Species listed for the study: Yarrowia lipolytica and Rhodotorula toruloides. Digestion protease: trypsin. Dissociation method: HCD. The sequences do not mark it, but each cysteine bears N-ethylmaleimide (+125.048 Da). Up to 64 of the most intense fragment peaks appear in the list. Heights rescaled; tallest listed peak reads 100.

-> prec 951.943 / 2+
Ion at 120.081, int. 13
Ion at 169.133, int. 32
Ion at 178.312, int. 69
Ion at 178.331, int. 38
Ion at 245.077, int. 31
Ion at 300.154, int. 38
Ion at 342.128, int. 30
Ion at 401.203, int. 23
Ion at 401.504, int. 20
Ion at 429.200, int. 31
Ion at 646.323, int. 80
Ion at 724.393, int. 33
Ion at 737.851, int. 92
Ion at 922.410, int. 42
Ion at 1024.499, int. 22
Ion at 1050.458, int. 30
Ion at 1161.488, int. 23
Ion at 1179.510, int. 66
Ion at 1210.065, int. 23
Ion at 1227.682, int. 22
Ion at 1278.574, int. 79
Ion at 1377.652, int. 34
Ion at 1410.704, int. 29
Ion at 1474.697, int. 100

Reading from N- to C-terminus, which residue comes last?
Lysine (K).

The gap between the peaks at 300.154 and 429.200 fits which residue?
The spacing of 129.046 matches glutamate (E), whose residue mass is 129.043.

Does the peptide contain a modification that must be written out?
Yes. Reportable: oxidation on M11.

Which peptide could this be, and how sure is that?
LADEPVVEQEM(ox)PSWEK [0.99]

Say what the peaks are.
245.077: DE internal, 300.154: b3, 342.128: DEP internal, 401.203: a4, 429.200: b4, 646.323: y5, 724.393: b7, 737.851: y12++, 922.410: y7, 1050.458: y8, 1161.488: y9-H2O, 1179.510: y9, 1278.574: y10, 1377.652: y11, 1410.704: y12-CH4SO, 1474.697: y12

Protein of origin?
Zinc finger, PHD-type protein (Rt10032_c01g0611, A0A511KAY5, Rhodotorula toruloides), residues 470 to 485; number of other genes with the same peptide: 1.

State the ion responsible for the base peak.
You are looking at y12 at m/z 1474.697, which corresponds to the last 12 residues (PVVEQEMPSWEK), charge 1+.

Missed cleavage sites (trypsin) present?
No missed cleavages.